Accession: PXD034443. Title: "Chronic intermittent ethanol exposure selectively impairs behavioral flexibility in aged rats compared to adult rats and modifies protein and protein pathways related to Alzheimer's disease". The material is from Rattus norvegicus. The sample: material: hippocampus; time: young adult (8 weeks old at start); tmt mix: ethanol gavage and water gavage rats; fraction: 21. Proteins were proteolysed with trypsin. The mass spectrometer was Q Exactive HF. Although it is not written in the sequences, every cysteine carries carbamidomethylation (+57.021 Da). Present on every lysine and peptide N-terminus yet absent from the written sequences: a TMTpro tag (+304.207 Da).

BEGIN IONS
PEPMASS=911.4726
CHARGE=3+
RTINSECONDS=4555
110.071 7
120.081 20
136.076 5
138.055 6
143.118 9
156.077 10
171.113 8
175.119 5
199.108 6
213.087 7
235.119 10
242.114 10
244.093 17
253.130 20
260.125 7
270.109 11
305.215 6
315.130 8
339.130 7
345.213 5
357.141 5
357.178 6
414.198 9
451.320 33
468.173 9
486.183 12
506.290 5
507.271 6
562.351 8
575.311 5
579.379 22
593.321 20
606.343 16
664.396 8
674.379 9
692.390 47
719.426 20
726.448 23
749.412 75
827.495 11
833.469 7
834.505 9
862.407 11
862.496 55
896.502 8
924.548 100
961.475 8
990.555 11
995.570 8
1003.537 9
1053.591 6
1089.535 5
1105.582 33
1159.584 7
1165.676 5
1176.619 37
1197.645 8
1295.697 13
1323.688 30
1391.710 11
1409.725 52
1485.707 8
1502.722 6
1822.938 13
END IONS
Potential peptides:
1. SNSVGIQDAFPDGSEPTFQK: 0.99
Chemical formula: C108[13C]14H188N26[15N]4O40 | Theoretical neutral mass: 2731.3950 Da | Bonds covered: 16 of 19
Fragment assignments: 924.548 (y(5)+), 749.412 (b(5)+), 862.496 (b(6)+), 1409.725 (y(10)+), 692.390 (b(4)+), 1176.619 (b(9)+), 1105.582 (b(8)+), 451.320 (y(1)+), 1323.688 (b(10)+), 726.448 (y(3)+), 579.379 (y(2)+), 593.321 (b(3)+), 120.081 (F immonium), 244.093 (internal QD), 1295.697 (a(10)+), 486.183 (internal PDGSE), 990.555 (b(7)+), 1391.710 (y(10)-H2O+), 827.495 (y(4)+), 270.109 (internal PDG), 414.198 (internal GIQD), 834.505 (a(6)+), 143.118 (internal GI-CO), 674.379 (b(4)-H2O+), 664.396 (a(4)+), 562.351 (y(2)-NH3+), 171.113 (internal GI), 315.130 (internal QDA), 1197.645 (y(8)+), 213.087 (internal PD), 1159.584 (b(9)-NH3+), 1053.591 (y(6)+), 305.215 (cleaved tag), 357.178 (internal IQD), 199.108 (internal PT), 575.311 (b(3)-H2O+), 357.141 (internal PDGS), 506.290 (b(2)+)